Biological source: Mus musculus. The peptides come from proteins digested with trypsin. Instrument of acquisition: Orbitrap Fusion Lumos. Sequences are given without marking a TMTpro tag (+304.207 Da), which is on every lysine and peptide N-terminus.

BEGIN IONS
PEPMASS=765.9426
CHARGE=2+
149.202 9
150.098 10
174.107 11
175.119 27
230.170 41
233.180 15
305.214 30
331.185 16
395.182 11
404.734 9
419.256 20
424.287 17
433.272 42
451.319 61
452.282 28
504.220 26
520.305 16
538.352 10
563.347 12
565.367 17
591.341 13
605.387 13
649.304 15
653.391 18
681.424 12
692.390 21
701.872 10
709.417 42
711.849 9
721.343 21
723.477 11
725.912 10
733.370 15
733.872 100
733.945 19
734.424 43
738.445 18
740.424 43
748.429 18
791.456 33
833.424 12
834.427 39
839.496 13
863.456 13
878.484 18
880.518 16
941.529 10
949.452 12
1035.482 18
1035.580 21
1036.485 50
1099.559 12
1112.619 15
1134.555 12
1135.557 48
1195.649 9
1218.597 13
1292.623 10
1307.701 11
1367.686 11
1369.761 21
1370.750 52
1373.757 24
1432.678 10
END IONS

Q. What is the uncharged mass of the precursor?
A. The calculation (m/z − 1.00728) × 2 returns 1529.871 Da.

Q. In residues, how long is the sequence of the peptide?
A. The peptide is 8 residues long.

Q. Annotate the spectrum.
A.
451.319	y1
653.391	y2
740.424	y3
839.496	y4
1112.619	y7
419.256	b1
520.305	b2
591.341	b3
692.390	b4
791.456	b5
878.484	b6
563.347	a3
305.214	intact tag

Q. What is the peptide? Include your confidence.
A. NTATVSW(ox)K
Certainty: good, 90%